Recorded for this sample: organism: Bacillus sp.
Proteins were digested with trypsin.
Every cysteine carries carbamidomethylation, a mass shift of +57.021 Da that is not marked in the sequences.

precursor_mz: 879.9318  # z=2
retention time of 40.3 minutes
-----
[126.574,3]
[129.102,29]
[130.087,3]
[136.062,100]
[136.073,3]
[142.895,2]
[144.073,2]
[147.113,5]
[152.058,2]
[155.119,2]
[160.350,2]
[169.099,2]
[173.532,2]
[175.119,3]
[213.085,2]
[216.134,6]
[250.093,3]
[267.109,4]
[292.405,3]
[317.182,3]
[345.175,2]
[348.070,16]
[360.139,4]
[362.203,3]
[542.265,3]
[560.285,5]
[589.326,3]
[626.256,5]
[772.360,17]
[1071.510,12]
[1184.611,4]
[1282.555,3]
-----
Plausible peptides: {"SKTEELGIEPDFHEK": "99%"}
Mods: none | Calculated mass: 1757.8472 Da | Error: +1.1 ppm | Explained intensity: 35% | Bonds covered: 6 of 14 | Order taken from the database: S1-K2, E4-L6, G7-E9, P10-D11, F12-E14
Annotation: y1-H2O = 129.102 | y6 = 772.360 | y9 = 1071.510 | b2 = 216.134 | y4 = 560.285 | y1 = 147.113 | PDFHE internal = 626.256 | TEE internal = 360.139 | b3 = 317.182 | y1-NH3 = 130.087